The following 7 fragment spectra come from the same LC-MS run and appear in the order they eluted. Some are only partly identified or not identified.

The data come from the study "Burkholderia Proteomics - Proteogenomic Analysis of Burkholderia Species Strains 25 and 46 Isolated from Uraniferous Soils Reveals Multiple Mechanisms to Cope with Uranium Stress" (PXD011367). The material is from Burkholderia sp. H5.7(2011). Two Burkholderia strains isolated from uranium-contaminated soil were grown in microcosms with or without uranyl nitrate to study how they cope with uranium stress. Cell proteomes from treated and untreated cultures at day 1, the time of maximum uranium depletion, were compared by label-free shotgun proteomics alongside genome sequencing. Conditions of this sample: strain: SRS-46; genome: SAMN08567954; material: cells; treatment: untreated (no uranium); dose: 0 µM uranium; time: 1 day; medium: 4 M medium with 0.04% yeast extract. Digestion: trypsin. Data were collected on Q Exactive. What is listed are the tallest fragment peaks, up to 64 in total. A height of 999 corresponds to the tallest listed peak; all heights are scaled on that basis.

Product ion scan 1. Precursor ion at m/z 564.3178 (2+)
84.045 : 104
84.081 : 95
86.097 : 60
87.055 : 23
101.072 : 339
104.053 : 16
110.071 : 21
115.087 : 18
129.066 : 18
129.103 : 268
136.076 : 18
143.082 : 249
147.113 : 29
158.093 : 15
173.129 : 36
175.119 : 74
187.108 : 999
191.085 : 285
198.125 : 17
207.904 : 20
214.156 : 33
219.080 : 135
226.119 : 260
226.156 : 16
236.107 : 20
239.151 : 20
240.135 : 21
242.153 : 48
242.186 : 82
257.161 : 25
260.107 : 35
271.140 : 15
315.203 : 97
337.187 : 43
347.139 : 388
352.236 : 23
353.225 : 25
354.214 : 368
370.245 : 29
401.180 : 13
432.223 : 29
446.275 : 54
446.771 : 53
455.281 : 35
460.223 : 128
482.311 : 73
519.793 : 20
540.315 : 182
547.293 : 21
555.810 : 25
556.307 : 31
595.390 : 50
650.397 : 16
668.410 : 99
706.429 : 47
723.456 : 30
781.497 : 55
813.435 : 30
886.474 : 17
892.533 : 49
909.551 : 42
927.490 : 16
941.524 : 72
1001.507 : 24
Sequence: no reliable match
Precursor neutral mass: 1126.621 Da

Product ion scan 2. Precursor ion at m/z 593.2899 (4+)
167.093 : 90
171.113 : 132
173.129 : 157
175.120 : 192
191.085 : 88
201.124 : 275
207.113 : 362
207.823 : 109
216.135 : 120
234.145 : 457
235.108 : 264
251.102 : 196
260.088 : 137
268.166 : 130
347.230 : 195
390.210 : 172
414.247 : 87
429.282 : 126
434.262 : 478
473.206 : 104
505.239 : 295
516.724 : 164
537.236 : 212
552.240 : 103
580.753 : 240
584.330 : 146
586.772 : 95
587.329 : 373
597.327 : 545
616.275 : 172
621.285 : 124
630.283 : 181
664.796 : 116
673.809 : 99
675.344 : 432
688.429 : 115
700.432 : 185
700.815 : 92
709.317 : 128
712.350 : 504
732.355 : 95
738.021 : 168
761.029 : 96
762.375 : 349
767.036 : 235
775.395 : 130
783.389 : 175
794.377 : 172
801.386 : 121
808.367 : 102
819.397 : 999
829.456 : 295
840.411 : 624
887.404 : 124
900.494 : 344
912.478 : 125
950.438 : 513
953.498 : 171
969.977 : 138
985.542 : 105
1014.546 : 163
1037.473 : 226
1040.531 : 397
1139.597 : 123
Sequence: ASGDTDAKYH[Carbamidomethyl]QVSLGADYSLSK
Conf.: 45%
Runners-up: ASGDTD[Carbamidomethyl]AKYHQVSLGADYSLSK 10%; ASGDTDAK[Carbamidomethyl]YHQVSLGADYSLSK 5%; something unlisted 40%
The site of the modification is ambiguous.
Precursor neutral mass: 2369.130 Da
Ions assigned for the leading candidate:
- y8, 840.411
- y5, 597.327
- y6, 712.350
- y4, 434.262
- y2, 234.145
- y10, 1040.531
- y21^3, 767.036
- y3, 347.230
- y7, 783.389
- b15^2, 794.377
- b11^2, 616.275
- y9, 953.498
- y20^3, 738.021
- y17^2, 969.977
- internal-SGD, 260.088
- b13^2, 709.317
- y16^2, 912.478
- b17^2, 887.404
- y11, 1139.597
- y2-18, 216.135
- b10^2, 552.240
- b13-17^2, 700.815

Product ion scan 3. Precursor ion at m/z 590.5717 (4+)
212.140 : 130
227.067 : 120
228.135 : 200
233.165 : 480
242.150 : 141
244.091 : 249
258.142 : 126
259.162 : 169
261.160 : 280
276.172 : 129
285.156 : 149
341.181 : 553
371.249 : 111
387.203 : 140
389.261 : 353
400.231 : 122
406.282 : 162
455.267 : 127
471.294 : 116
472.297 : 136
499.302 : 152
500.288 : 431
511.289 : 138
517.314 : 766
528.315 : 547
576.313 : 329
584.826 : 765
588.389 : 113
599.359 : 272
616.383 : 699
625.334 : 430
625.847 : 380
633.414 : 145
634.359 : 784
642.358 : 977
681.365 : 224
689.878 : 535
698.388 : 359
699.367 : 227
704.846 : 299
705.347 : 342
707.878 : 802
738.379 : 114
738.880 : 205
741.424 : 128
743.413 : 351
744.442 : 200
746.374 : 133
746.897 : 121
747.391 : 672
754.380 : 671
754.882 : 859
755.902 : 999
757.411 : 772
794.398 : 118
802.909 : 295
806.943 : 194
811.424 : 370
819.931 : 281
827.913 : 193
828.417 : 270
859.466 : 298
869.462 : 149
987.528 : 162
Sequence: KFIQVQDQVGRDVVNGLM[Carbamidomethyl]QK
Conf.: 70%
Runners-up: something unlisted 30%
Precursor neutral mass: 2358.258 Da
Ions assigned:
- b12^2, 707.878
- b13^2, 757.411
- b4, 517.314
- b5, 616.383
- y6, 747.391
- b4-17, 500.288
- b3, 389.261
- y4, 576.313
- b7, 859.466
- b5-17, 599.359
- b12-17^2, 699.367
- b6, 744.442
- b14^2, 806.943
- b4^2, 259.162
- b8, 987.528
- b4-18, 499.302
- internal-QVG, 285.156
- b2, 276.172
- y2-17, 258.142
- b19^3, 738.379
- a5, 588.389
- b3-18, 371.249

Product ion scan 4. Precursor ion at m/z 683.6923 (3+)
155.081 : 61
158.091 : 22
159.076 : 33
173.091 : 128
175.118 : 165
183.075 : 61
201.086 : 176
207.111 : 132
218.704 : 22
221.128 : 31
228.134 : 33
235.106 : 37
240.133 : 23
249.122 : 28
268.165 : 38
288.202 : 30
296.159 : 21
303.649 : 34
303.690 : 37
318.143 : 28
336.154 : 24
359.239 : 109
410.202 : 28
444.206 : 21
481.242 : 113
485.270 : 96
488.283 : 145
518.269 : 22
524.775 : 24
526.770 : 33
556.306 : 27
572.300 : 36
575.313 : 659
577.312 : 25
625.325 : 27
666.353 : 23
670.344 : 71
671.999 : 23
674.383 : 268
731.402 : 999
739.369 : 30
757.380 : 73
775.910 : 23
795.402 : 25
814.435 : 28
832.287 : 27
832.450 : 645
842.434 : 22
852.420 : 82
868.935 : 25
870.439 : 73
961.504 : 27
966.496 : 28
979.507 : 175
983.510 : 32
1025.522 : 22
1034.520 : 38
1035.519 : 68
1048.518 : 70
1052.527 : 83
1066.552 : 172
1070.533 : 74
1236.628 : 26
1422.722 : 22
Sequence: no peptide assigned
Precursor neutral mass: 2048.055 Da

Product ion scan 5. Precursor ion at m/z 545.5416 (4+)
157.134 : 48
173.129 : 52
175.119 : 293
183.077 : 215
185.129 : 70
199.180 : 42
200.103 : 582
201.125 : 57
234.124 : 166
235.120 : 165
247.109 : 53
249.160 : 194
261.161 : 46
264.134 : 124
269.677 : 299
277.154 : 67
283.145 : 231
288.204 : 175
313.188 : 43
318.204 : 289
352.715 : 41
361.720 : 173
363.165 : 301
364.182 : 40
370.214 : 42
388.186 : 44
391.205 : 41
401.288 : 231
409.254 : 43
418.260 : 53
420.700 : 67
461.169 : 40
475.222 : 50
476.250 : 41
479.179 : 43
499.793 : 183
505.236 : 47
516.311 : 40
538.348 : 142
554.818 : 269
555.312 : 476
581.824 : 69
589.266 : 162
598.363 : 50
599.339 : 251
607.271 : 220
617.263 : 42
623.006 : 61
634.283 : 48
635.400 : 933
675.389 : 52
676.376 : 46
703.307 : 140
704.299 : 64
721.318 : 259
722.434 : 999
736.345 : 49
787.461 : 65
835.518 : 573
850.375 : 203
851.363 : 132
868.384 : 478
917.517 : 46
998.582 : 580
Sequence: NFKDESFIAQYLSPHLIR selected as M+1
Conf.: 99%
Bond coverage: 13 of 17
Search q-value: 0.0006
Precursor neutral mass: 2178.137 Da (M+1 peak)
Ions assigned:
- y6, 722.434
- y5, 635.400
- internal-AQ, 200.103
- y8, 998.582
- y7, 835.518
- b7, 868.384
- y9-17^2, 555.312
- internal-AQY, 363.165
- y4^2, 269.677
- y1, 175.119
- y5^2, 318.204
- y9-18^2, 554.818
- b6, 721.318
- y10^2, 599.339
- y3, 401.288
- b7-18, 850.375
- internal-YL-28, 249.160
- y8^2, 499.793
- y2, 288.204
- y6^2, 361.720
- a2, 234.124
- internal-PH, 235.120
- y4, 538.348
- b6-18, 703.307
- b7-17, 851.363
- internal-IA, 185.129
- internal-YL, 277.154
- b6-17, 704.299
- internal-LS, 201.125
- y7^2, 418.260
- internal-LS-28, 173.129
- internal-IA-28, 157.134
- b5, 634.283
- b4, 505.236
- y4-17^2, 261.161
- internal-DESF, 479.179
- internal-IAQ, 313.188
- y7-18^2, 409.254
- b5-17, 617.263
- internal-IAQY, 476.250
- y6-18^2, 352.715

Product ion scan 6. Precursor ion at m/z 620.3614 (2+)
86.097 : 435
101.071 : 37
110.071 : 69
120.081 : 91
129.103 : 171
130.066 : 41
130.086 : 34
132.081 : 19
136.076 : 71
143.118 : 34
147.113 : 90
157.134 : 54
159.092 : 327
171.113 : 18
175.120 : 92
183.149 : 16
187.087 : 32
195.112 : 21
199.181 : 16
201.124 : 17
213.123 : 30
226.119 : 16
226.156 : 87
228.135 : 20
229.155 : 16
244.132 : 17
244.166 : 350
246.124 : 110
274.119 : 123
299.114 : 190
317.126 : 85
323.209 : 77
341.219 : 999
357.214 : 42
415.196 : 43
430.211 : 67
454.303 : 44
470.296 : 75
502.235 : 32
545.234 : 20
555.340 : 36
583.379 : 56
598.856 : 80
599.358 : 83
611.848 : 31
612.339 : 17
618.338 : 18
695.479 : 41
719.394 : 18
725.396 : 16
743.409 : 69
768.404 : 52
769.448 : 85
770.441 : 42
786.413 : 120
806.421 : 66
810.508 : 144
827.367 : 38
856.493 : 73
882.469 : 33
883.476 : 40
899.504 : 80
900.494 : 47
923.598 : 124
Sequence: [Carbamyl]-SWLDKLLPPK
Conf.: 90%
Bond coverage: 8 of 9
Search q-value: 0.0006
Precursor neutral mass: 1238.708 Da
Ions assigned:
- y3, 341.219
- imm(L/I), 86.097
- y2, 244.166
- imm(W), 159.092
- b2-18, 299.114
- y1-18, 129.103
- y7, 810.508
- y8, 923.598
- b6, 786.413
- y1, 147.113
- y2-18, 226.156
- b2, 317.126
- b7, 899.504
- y3-18, 323.209
- internal-LDKL, 470.296
- b3, 430.211
- b6-18, 768.404
- y4, 454.303
- internal-WLD, 415.196
- internal-LDK, 357.214
- y6, 695.479
- y9^2, 555.340
- y1-17, 130.086
- b7-17, 882.469
- p-17^2, 611.848
- internal-PP, 195.112
- b4, 545.234
- internal-DK, 244.132

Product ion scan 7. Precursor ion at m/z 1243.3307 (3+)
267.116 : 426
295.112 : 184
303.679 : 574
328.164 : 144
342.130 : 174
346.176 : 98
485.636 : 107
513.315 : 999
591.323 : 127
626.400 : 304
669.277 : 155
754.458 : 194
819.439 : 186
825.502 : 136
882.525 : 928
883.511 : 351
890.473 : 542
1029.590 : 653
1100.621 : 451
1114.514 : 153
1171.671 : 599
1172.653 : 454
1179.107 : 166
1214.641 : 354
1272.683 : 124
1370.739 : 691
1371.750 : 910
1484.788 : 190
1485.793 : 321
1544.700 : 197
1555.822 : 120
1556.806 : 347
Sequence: TLHPAALDTPGAVSVPDAPFTLAGNAAAAFGAQLPAVAR selected as M+1
Conf.: 70%
Runners-up: TLHPAALDTPGAVSVPDAPFTLAGN[Deamidated]AAAAFGAQLPAVAR 15%
Either deamidation, or the instrument picked a heavier isotope.
Precursor neutral mass: 3726.970 Da (M+1 peak)
Ions assigned for the leading candidate:
- y5, 513.315
- y9, 882.525
- y10, 1029.590
- y12, 1171.671
- y11, 1100.621
- y16 13C, 1485.793
- y6, 626.400
- y7, 754.458
- y16, 1484.788
- b8, 819.439
- internal-NAAA, 328.164
- y8, 825.502
- b6, 591.323
- y17, 1555.822
- internal-PFT, 346.176